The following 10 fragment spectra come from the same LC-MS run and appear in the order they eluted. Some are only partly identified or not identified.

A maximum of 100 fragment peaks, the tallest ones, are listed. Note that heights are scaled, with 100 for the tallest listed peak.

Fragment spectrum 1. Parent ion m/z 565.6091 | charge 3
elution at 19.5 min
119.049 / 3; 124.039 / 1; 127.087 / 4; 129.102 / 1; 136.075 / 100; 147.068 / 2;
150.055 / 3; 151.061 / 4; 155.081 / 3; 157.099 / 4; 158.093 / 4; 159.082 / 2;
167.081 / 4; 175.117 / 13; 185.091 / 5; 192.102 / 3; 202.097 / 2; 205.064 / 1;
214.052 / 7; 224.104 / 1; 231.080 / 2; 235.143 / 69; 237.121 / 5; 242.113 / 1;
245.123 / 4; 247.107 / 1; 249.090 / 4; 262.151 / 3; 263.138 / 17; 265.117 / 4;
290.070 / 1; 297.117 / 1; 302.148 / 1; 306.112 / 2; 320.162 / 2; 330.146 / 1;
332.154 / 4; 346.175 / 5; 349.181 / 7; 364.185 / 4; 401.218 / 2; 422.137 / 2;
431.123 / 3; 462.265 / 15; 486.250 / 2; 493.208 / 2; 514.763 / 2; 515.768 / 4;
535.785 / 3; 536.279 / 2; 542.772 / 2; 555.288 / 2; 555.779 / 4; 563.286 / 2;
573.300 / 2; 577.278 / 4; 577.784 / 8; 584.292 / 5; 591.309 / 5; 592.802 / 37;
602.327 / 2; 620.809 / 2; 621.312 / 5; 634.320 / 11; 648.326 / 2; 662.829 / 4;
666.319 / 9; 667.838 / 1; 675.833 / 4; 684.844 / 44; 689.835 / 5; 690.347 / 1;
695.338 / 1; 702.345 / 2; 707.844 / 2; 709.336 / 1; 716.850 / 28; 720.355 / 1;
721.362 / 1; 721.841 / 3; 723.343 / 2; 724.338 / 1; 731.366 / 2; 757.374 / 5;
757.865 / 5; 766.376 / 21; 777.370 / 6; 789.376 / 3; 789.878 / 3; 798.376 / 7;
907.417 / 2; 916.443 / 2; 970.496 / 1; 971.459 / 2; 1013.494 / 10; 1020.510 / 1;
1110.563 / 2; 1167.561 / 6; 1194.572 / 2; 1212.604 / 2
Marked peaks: int. GP-CO (127.087), Imm-Y (136.075), int. GP (155.081), y1-NH3 (158.093), y1 (175.117), int. M[Oxidation]G (205.064), int. TM[Oxidation]-H2O (231.080), a2 (235.143), int. YT-CO (237.121), y2-NH3 (245.123), int. YT-H2O (247.107), int. TM[Oxidation] (249.090), y2 (262.151), b2 (263.138), int. YT (265.117), int. TM[Oxidation]G (306.112), y3-NH3 (332.154), b3-H2O (346.175), y3 (349.181), b3 (364.185), y4 (462.265), b4-H2O (493.208), y8²⁺ (515.768), y9-H2O²⁺ (555.288), y9-NH3²⁺ (555.779), y5-H2O (573.300), y10-NH3²⁺ (584.292), y5 (591.309), y10²⁺ (592.802), y11-CH4SO²⁺ (634.320), y11²⁺ (666.319), y12-CH4SO²⁺ (684.844), y12-H2O²⁺ (707.844), y12²⁺ (716.850), y13-CH4SO²⁺ (766.376), y6 (777.370), y13-H2O²⁺ (789.376), y13-H2O²⁺ iso1 (789.878), y13²⁺ (798.376), y7-NH3 (916.443), y8-NH3 (1013.494), y10-NH3 (1167.561)
Peptide call: VYTM[Oxidation]GPPRE[Carbamidomethyl]ELSSR
Confidence in the match: 0.60
Alternative assignments: VYTM[Oxidation]GPPREE[Carbamidomethyl]LSSR (0.10)
The site of the modification is ambiguous.

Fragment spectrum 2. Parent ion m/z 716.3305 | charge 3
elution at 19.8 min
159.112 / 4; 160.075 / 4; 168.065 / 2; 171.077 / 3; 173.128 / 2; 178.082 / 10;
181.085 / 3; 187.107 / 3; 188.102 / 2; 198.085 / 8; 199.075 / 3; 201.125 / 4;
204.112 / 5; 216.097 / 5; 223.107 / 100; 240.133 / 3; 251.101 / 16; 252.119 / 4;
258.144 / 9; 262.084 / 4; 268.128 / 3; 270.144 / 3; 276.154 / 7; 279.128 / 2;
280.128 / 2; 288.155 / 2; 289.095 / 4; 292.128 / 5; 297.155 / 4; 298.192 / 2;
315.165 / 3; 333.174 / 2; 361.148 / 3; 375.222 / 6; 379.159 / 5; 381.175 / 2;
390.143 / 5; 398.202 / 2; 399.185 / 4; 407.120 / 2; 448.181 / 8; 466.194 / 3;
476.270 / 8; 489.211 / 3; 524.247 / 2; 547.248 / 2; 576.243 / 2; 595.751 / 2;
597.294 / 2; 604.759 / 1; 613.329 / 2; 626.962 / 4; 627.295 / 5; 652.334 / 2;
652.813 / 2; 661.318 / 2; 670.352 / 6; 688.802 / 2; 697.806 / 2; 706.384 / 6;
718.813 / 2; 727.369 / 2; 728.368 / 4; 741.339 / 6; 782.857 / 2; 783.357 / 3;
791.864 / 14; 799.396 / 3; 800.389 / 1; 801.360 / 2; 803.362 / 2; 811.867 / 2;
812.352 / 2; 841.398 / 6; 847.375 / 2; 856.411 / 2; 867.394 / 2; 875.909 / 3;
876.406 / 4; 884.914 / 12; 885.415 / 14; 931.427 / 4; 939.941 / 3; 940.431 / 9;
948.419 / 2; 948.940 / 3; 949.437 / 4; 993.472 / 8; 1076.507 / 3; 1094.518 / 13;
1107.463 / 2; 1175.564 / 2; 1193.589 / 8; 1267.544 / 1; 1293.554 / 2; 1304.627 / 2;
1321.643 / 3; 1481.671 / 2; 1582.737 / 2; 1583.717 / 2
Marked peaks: none
Peptide call: no confident match

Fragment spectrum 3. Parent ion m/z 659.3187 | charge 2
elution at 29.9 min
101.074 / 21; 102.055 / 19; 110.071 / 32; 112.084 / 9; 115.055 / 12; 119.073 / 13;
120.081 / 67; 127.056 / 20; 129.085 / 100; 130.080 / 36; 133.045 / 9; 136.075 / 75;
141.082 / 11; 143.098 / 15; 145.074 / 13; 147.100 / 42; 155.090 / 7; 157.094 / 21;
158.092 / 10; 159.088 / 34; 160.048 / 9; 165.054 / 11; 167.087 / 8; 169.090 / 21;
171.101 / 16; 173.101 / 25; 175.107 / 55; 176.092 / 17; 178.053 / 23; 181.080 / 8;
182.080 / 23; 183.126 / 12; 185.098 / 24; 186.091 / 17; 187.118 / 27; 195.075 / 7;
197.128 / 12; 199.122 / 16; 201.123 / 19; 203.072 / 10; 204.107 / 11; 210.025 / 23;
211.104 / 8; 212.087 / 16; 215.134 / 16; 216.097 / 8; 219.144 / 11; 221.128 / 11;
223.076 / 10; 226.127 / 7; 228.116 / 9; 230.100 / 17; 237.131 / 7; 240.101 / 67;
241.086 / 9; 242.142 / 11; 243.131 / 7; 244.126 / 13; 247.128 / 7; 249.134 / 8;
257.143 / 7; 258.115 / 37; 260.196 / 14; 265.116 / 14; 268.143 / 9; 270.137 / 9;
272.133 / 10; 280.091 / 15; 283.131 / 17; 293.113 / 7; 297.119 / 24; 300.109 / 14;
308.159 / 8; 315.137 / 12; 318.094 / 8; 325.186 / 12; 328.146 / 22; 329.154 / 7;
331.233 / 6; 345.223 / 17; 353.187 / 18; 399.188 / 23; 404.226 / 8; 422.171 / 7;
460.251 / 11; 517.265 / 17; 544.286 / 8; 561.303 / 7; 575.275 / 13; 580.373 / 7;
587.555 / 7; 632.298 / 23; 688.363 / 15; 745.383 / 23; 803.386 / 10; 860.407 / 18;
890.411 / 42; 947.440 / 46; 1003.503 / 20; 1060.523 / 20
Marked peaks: a1 (102.055), y1-NH3 (158.092), y3 (345.223), y4 (460.251), y5 (632.298), y6 (745.383), y7 (860.407), y8 (947.440), y9 (1060.523)
Peptide call: EQISDID[Carbamidomethyl]DAVR
Confidence in the match: 0.30
Alternative assignments: EQISD[Carbamidomethyl]IDDAVR (0.20); EQISDIDD[Carbamidomethyl]AVR (0.20)
The site of the modification is ambiguous.

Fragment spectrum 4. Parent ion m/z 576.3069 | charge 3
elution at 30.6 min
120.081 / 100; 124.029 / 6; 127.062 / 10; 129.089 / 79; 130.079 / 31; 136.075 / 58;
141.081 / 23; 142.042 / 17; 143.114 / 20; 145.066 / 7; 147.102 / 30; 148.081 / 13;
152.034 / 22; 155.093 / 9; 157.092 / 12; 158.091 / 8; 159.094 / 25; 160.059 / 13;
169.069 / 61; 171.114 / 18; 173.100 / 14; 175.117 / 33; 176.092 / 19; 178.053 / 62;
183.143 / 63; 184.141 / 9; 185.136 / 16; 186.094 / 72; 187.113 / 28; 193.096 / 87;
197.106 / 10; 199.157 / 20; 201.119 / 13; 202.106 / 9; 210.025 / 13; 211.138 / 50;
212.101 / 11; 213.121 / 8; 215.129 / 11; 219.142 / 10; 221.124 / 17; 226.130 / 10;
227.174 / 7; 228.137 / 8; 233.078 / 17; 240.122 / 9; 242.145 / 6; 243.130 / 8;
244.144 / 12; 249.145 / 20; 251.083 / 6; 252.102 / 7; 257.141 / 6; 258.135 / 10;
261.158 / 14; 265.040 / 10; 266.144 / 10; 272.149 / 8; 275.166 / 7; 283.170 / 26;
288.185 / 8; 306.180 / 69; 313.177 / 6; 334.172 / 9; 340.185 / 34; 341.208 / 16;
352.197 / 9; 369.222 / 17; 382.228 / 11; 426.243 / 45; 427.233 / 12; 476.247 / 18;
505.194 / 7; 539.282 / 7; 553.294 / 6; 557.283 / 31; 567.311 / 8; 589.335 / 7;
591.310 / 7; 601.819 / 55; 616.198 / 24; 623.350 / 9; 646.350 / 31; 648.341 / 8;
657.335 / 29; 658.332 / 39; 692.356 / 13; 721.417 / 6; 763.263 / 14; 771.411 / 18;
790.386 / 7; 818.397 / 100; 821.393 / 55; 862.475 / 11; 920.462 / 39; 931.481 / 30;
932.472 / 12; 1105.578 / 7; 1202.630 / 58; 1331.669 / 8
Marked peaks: Imm-Y (136.075), a2 (158.091), y1 (175.117), int. PLE (340.185), y3-NH3 (352.197), y3 (369.222), y4 (426.243), y9²⁺ (553.294), y5 (557.283), y10²⁺ (601.819), int. PK[Carbamidomethyl]VYT (646.350), y11-H2O²⁺ (657.335), y6 (658.332), int. PLEPK[Carbamidomethyl]V (721.417), y13²⁺ (771.411), y7 (821.393), y8 (920.462), y9 (1105.578), y10 (1202.630), y11 (1331.669)
Peptide call: GQPLEPK[Carbamidomethyl]VYTMGPPR
Confidence in the match: 0.90
Chemical formula: C77H123N21O22S | Calculated monoisotopic mass: 1725.8872 Da

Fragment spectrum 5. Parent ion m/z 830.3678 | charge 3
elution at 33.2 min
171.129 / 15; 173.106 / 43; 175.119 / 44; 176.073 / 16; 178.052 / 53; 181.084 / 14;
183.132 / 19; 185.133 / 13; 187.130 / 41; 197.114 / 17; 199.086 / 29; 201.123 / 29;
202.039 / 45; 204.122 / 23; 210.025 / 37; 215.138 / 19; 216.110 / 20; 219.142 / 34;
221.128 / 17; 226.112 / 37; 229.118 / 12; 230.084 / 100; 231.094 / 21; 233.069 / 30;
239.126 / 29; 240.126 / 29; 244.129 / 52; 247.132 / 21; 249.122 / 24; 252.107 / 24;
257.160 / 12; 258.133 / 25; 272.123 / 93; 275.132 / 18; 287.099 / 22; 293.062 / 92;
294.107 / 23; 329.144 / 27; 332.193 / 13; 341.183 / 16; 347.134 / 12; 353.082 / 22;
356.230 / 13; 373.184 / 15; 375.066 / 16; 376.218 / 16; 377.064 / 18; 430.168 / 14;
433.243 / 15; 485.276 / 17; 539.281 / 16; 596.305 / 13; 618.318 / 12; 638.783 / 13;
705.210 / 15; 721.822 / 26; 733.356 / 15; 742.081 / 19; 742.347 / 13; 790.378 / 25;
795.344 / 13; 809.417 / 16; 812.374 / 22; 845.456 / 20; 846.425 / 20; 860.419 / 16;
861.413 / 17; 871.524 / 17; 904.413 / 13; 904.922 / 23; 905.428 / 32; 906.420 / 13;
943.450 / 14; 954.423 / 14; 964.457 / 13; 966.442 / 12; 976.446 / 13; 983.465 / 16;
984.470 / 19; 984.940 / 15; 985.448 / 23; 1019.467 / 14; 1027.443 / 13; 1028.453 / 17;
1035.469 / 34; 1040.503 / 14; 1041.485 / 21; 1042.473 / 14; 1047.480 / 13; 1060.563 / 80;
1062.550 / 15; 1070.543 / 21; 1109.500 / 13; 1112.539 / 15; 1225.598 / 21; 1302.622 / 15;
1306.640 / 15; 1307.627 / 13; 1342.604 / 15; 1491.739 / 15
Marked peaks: a3 (244.129), y2-H2O (257.160), b3 (272.123), y3 (376.218), y4 (539.281), y6 (790.378), y14²⁺ (905.428), y15-H2O²⁺ (976.446), y15²⁺ (985.448), y16-NH3²⁺ (1027.443), y17²⁺ (1109.500)
Peptide call: GDVFTC[Carbamidomethyl]WVM[Oxidation]HEALHNHYTQK
Confidence in the match: 0.40

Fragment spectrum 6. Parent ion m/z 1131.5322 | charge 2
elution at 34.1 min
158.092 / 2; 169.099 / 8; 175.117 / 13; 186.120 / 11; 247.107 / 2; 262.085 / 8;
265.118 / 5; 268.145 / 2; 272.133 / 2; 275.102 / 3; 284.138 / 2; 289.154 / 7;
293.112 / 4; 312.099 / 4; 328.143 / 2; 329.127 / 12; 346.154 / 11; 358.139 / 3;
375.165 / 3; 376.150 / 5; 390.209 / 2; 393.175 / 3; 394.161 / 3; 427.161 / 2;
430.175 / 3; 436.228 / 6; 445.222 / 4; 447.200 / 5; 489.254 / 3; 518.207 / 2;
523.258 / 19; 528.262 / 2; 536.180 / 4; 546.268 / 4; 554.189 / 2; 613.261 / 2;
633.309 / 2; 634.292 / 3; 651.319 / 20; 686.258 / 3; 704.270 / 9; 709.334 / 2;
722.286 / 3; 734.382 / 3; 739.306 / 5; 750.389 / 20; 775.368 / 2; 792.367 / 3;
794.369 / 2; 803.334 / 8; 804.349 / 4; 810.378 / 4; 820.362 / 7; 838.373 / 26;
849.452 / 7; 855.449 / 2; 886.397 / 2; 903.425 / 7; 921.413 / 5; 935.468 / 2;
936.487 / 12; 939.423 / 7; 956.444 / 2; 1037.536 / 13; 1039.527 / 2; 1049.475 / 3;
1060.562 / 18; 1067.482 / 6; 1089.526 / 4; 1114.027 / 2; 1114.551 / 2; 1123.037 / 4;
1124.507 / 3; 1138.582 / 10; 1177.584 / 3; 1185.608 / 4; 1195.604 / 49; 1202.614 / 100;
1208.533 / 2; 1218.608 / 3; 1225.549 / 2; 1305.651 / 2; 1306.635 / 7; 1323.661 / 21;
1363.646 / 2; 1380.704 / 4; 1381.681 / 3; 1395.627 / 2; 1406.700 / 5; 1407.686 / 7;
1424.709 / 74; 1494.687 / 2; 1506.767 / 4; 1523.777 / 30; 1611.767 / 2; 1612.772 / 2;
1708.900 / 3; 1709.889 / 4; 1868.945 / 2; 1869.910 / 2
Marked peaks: y1-NH3 (158.092), y1 (175.117), int. TC[Carbamidomethyl] (262.085), a2 (265.118), y2-NH3 (272.133), b2-H2O (275.102), b2 (293.112), int. C[Carbamidomethyl]K[Carbamidomethyl] (346.154), b3-H2O (376.150), b3 (394.161), y3 (436.228), int. C[Carbamidomethyl]K[Carbamidomethyl]V (445.222), int. TC[Carbamidomethyl]K[Carbamidomethyl] (447.200), y4 (523.258), b4-H2O (536.180), int. TC[Carbamidomethyl]K[Carbamidomethyl]V (546.268), b4 (554.189), y5-H2O (633.309), y5-NH3 (634.292), y5 (651.319), b5-NH3 (722.286), b5 (739.306), y6 (750.389), a6 (810.378), b6-H2O (820.362), b6 (838.373), y7 (849.452), b7-H2O (921.413), y8 (936.487), b7 (939.423), y9 (1037.536), b8-H2O (1049.475), b8 (1067.482), precursor-NH3²⁺ (1123.037), b9 (1124.507), y10 (1138.582), y11-H2O (1177.584), y11 (1195.604), b10-NH3 (1208.533), b10 (1225.549), y12-H2O (1305.651), y12-NH3 (1306.635), y12 (1323.661), b12-H2O (1395.627), y13-H2O (1406.700), y13-NH3 (1407.686), y13 (1424.709), b13-H2O (1494.687), y14-NH3 (1506.767), y14 (1523.777), b14 (1611.767), b14 iso1 (1612.772), y15 (1708.900), y15 iso1 (1709.889)
Peptide call: EYTC[Carbamidomethyl]K[Carbamidomethyl]VTQGTTSVVQSFNR
Confidence in the match: 0.90
Chemical formula: C95H152N28O34S | Calculated monoisotopic mass: 2261.0746 Da

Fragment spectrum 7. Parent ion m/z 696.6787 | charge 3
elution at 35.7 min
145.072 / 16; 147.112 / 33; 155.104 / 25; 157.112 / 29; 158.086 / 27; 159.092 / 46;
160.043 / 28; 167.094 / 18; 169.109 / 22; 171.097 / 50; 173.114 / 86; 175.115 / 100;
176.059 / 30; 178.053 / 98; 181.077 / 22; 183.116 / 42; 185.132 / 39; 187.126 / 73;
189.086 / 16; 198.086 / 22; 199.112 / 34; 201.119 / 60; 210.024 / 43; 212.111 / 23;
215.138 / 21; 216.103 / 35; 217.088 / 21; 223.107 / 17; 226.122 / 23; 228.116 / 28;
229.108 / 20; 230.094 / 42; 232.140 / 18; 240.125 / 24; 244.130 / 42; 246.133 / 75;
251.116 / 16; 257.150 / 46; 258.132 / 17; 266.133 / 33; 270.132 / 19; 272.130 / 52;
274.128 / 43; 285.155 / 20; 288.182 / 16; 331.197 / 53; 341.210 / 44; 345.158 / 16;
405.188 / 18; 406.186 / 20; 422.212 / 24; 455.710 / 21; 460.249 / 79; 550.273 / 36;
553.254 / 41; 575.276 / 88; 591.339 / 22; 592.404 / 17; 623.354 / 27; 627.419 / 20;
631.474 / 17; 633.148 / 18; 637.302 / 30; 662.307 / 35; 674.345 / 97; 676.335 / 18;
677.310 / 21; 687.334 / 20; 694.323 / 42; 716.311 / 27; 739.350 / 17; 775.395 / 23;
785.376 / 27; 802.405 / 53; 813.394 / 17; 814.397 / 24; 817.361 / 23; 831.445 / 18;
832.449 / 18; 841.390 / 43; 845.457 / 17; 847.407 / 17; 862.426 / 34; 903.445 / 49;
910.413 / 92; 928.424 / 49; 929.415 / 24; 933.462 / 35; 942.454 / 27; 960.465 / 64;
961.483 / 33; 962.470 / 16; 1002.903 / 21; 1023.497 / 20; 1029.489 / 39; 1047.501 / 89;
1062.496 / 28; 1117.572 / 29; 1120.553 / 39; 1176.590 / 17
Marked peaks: y1 (175.115), b2 (285.155), b3-NH3 (405.188), b3 (422.212), b8-H2O²⁺ (455.710), y4 (460.249), b4 (550.273), y5 (575.276), b5 (637.302), y6 (674.345), b6 (694.323), y7-NH3 (785.376), y7 (802.405), a7 (813.394), b7 (841.390), y8 (903.445), b8-H2O (910.413), b8 (928.424), y9-H2O (942.454), y9 (960.465), b9-H2O (1023.497), y10-H2O (1029.489), y10 (1047.501)
Peptide call: [Carbamidomethyl]-NLHQSGFSLSGTQVDEGVR
Confidence in the match: 0.60
Alternative assignments: NLH[Carbamidomethyl]QSGFSLSGTQVDEGVR (0.10)
The site of the modification is ambiguous.

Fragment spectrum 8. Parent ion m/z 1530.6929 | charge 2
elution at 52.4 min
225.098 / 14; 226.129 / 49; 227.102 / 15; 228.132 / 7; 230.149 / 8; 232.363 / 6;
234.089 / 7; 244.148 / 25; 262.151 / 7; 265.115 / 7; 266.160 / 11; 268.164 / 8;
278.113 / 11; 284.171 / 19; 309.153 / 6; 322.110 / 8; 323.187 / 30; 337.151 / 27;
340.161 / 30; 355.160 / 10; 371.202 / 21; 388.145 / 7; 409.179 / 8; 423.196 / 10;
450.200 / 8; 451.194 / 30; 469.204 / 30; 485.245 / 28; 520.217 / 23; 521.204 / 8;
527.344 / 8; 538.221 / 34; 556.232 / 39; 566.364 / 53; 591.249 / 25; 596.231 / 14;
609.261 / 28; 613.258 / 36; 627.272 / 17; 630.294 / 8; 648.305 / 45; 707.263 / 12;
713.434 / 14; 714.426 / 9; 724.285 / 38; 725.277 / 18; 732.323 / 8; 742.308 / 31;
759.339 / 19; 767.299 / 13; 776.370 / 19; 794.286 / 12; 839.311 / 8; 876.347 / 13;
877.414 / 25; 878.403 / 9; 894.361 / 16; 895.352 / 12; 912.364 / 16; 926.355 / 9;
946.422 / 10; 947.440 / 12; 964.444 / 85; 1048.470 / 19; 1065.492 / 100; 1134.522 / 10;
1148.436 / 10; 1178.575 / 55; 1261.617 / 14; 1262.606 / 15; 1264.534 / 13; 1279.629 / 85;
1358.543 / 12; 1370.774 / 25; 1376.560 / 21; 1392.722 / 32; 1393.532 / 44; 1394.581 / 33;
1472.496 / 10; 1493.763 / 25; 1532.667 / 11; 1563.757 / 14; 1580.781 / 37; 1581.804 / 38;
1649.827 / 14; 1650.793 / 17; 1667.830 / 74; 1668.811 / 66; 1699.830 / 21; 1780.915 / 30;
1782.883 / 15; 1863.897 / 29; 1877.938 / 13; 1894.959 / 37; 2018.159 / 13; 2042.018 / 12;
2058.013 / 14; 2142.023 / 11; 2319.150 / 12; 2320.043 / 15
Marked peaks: int. SH (225.098), b2 (227.102), int. NL (228.132), int. TY (265.115), y2-H2O (266.160), int. YN (278.113), y2 (284.171), b3-H2O (337.151), int. PQN (340.161), b3 (355.160), y3 (371.202), int. NSAD (388.145), b4-H2O (451.194), b4 (469.204), y4 (485.245), b5-H2O (538.221), b5 (556.232), b6-H2O (609.261), int. PQNSAD (613.258), b6 (627.272), y5-H2O (630.294), y5 (648.305), b7-H2O (724.285), b7-NH3 (725.277), b7 (742.308), y6-NH3 (759.339), y6 (776.370), y7 (877.414), y8-H2O (946.422), y8 (964.444), y9-NH3 (1048.470), y9 (1065.492), b10-H2O (1148.436), y10 (1178.575), y11-H2O (1261.617), y11-NH3 (1262.606), y11 (1279.629), b12-NH3 (1376.560), y12 (1392.722), y13 (1493.763), y14-NH3 (1563.757), y14 (1580.781), y15-H2O (1649.827), y15-NH3 (1650.793), y15 (1667.830), y16 (1780.915), y17-NH3 (1877.938), y17 (1894.959), y18 (2058.013), y19-NH3 (2142.023)
Peptide call: [Formyl]-TPQNSADC[Carbamidomethyl]TYNLSSTLTLTSTQYNSHK
Confidence in the match: 0.45
Alternative assignments: T[Formyl]PQNSADC[Carbamidomethyl]TYNLSSTLTLTSTQYNSHK (0.40)
The site of the modification is ambiguous.

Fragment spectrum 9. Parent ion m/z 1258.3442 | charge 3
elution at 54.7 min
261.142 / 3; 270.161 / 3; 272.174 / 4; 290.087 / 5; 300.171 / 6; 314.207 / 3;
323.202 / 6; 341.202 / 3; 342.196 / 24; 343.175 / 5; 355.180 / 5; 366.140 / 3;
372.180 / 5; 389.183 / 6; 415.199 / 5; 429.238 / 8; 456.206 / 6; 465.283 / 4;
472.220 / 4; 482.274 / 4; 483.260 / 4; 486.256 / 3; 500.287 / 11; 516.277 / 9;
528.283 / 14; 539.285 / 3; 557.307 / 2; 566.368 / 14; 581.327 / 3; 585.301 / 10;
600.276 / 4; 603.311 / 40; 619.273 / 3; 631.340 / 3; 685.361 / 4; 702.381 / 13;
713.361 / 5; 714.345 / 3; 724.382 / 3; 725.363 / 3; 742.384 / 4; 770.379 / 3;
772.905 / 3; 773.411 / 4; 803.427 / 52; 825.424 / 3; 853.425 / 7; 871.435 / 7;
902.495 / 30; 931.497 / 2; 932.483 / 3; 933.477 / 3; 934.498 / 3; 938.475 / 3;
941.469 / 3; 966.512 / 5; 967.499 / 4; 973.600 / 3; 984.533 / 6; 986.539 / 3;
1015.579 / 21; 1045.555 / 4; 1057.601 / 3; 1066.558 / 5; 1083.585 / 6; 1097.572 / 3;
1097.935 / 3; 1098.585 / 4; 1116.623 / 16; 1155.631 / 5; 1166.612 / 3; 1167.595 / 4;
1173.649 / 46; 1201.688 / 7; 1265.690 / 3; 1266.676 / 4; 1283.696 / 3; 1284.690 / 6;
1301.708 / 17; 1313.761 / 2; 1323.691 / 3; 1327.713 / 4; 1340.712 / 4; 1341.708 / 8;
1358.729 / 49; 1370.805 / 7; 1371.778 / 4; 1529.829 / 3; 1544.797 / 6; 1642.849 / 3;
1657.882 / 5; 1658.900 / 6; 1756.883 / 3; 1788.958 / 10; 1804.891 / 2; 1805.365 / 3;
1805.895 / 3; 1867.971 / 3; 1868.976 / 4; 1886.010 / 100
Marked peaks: b19²⁺ (1015.579), b27²⁺ (1327.713), y27²⁺ (1341.708), b33²⁺ (1657.882)
Peptide call: AWTSLIHKPGSGLRFPAPLSGLPGGVGQWATSSGARR
Confidence in the match: 0.25
Alternative assignments: IGDFGLATVKTRWSGAQPLEQPSGSVLWMAAEVIR as its M+2 isotope (0.15)
The evidence is split between these peptides.

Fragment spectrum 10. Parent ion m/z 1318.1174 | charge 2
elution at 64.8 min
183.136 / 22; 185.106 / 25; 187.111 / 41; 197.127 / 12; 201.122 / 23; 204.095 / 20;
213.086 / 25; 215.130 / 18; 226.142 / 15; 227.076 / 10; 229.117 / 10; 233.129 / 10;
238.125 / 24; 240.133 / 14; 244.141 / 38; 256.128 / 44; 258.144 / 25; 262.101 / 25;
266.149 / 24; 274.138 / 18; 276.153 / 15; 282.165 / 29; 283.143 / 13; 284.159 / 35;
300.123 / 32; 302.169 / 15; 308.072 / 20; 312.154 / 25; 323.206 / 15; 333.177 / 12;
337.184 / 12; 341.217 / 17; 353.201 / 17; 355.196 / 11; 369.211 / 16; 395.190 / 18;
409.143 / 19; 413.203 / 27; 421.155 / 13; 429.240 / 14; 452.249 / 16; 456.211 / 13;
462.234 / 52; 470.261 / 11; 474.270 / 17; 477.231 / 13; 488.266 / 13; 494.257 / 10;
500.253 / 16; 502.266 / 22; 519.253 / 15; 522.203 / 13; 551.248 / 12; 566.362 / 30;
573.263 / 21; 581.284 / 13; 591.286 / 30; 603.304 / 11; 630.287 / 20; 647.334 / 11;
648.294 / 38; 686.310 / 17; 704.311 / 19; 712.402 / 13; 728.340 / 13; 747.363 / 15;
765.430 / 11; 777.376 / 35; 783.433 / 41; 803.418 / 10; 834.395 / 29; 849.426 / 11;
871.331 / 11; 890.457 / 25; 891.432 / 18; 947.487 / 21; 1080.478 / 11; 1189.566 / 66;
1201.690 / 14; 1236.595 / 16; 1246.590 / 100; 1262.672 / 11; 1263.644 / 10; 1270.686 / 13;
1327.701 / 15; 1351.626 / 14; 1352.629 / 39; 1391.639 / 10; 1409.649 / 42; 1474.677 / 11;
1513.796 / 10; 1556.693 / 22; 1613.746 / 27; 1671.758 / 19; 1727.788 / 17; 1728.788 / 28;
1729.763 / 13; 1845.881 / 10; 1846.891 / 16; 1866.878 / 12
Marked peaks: b2 (187.111), b3-H2O (256.128), y2-H2O (258.144), b3 (274.138), y2 (276.153), int. SLT-H2O (284.159), int. SLT (302.169), b4-H2O (369.211), int. PSDI (413.203), int. C[Carbamidomethyl]M[Oxidation]I (421.155), y3 (462.234), b5-H2O (470.261), b5 (488.266), int. LTC[Carbamidomethyl]M[Oxidation] (522.203), b6-H2O (630.287), b6 (648.294), y5 (747.363), y6 (834.395), y7 (947.487), y10 (1246.590), y11-H2O (1391.639), y11 (1409.649), b14-NH3 (1556.693), y13 (1613.746), y14 (1727.788), y14 iso1 (1728.788)
Peptide call: SVSLTC[Carbamidomethyl]M[Oxidation]INGFYPSDISVE[Carbamidomethyl]WEK
Confidence in the match: 0.65

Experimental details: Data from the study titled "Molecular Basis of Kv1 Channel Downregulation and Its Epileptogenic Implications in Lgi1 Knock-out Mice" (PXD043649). Sample from Mus musculus. Proteolysis: trypsin. Mass spectrometer: Q Exactive.